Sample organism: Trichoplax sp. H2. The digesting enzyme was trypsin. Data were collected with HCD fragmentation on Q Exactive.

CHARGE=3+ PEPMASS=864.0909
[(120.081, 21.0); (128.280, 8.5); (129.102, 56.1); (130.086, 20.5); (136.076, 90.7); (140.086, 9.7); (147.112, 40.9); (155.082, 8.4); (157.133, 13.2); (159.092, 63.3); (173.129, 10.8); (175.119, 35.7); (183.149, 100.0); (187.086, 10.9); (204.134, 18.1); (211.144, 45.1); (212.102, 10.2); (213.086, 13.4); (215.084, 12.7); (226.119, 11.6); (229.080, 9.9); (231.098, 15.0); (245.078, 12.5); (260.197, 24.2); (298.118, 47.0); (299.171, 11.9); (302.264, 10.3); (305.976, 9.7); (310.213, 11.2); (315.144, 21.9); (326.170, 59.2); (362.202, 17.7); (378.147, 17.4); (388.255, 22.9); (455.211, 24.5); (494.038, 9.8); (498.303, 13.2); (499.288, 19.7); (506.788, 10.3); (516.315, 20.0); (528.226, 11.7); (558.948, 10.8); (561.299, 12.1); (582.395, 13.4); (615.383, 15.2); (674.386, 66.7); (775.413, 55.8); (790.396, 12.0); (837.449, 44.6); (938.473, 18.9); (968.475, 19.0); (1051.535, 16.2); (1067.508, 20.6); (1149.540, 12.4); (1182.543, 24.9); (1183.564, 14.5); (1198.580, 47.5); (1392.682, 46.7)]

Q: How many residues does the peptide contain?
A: The peptide is 21 residues long.

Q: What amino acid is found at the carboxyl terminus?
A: K, lysine.

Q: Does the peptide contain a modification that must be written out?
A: Yes: carbamidomethylation on C16.

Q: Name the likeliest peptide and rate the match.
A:
1) KGFEVIYMTEPIDEYC[Carbamidomethyl]VQQLK | 99%

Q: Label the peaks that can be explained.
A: 120.081 = immonium F, 129.102 = y1-H2O, 130.086 = y1-NH3, 136.076 = immonium Y, 147.112 = y1, 183.149 = internal-PI-CO, 211.144 = internal-PI, 213.086 = internal-TE-H2O, 231.098 = internal-TE, 245.078 = internal-DE, 260.197 = y2, 326.170 = internal-PID, 388.255 = y3, 455.211 = internal-EPID, 498.303 = y4-H2O, 499.288 = y4-NH3, 516.315 = y4, 561.299 = b5, 615.383 = y5, 674.386 = b6, 775.413 = y6, 837.449 = b7, 938.473 = y7, 1051.535 = b9-H2O, 1067.508 = y8, 1182.543 = y9, 1198.580 = b10, 1392.682 = y11

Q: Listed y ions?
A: y1, y2, y3, y4, y5, y6, y7, y8, y9 and y11.